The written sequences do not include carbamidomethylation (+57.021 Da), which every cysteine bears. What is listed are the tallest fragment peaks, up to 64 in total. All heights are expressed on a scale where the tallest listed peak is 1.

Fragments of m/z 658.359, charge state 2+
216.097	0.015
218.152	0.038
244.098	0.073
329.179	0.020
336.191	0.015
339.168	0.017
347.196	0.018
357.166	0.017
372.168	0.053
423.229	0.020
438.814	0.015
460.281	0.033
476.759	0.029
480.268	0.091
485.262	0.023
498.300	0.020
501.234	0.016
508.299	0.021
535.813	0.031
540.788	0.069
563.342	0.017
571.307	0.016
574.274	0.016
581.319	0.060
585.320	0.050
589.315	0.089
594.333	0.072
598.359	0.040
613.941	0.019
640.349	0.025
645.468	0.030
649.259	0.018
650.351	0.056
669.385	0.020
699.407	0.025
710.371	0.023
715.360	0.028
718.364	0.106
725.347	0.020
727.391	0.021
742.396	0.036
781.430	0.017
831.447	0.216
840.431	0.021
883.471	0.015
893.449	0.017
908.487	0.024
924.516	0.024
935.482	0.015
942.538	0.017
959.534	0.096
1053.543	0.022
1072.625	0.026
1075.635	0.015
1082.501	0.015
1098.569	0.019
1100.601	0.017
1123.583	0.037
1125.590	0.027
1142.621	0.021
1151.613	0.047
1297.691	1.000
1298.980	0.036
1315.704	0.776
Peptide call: QDIKLEELEAK
Estimated confidence: 99%
PTMs: none
Molecular formula: C57H98N14O21
Calculated mass: 1314.7031 Da
Intensity explained: 52%
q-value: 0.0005
Source protein: Uncharacterized protein (SAMN05444388_11124, A0A1M5T826)
Location: 425-435
Neutral mass: 1314.703 Da
Stretches of unproven order: A10-K11
Peak assignments: 216.097 is a2, 218.152 is y2, 329.179 is a3, 339.168 is b3-H2O, 347.196 is y3, 460.281 is y4, 476.759 is b8-NH3 2+, 480.268 is y8 2+, 485.262 is b8 2+, 540.788 is b9-H2O 2+, 571.307 is y5-H2O, 581.319 is b5-NH3, 585.320 is y10-H2O 2+, 589.315 is y5, 594.333 is y10 2+, 598.359 is b5, 699.407 is a6, 710.371 is b6-NH3, 718.364 is y6, 727.391 is b6, 831.447 is y7, 959.534 is y8, 1072.625 is y9, 1098.569 is b9, 1151.613 is b10-H2O, 1315.704 is p

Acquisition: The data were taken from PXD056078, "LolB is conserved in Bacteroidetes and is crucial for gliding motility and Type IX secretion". The sample comes from Flavobacterium johnsoniae. enzyme=trypsin. Tandem mass spectra were obtained on timsTOF Pro.